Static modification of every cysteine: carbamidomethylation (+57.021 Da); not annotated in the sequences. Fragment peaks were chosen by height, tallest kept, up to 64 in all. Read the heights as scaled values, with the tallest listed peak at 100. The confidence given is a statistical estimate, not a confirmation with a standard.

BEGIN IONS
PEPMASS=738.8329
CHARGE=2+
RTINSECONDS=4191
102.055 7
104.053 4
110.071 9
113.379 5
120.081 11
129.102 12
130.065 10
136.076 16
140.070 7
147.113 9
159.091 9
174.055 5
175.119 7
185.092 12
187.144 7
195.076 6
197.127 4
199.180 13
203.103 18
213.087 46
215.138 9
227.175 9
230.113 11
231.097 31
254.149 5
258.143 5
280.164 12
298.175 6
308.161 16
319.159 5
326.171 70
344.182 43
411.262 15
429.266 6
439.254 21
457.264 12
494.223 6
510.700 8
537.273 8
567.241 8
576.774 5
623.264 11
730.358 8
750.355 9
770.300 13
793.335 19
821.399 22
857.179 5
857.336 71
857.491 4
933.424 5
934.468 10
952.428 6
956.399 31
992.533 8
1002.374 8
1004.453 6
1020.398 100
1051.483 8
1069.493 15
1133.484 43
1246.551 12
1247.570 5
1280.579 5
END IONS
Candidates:
1) ETLLYSM(+15.99)EW(+31.99)EK 90%
Calculated monoisotopic mass: 1475.6490 Da
Precursor error: +1.5 ppm
Cleavages seen: 8 of 10
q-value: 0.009
Order not shown by the fragments: E1-T2, W9-E10
Peak labels: 102.055 a1+; 104.053 immonium M; 129.102 y1-H2O+; 136.076 immonium Y; 147.113 y1+; 159.091 immonium W; 187.144 int TL-CO; 197.127 int TL-H2O; 199.180 int LL-CO; 203.103 a2+; 213.087 b2-H2O+; 215.138 int TL; 227.175 int LL; 231.097 b2+; 258.143 y2-H2O+; 326.171 b3-H2O+; 344.182 b3+; 429.266 a4+; 439.254 b4-H2O+; 457.264 b4+; 494.223 y3+; 510.700 y7++; 567.241 y8++; 623.264 y4+; 770.300 y5+; 793.335 y6-CH4SO+; 857.336 y6+; 956.399 y7-CH4SO+; 1002.374 y7-H2O+; 1020.398 y7+; 1133.484 y8+; 1246.551 y9+

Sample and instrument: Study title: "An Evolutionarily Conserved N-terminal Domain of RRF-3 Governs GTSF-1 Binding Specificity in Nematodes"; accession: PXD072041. The study covers Caenorhabditis briggsae and Pristionchus pacificus. Sample details: material: whole animals (gravid adults); genotype: wild type; treatment: IgG control (rabbit IgG); time: adult; extract: immunoprecipitation. Digestion protease: trypsin. Spectra were recorded on Q Exactive Plus using HCD fragmentation.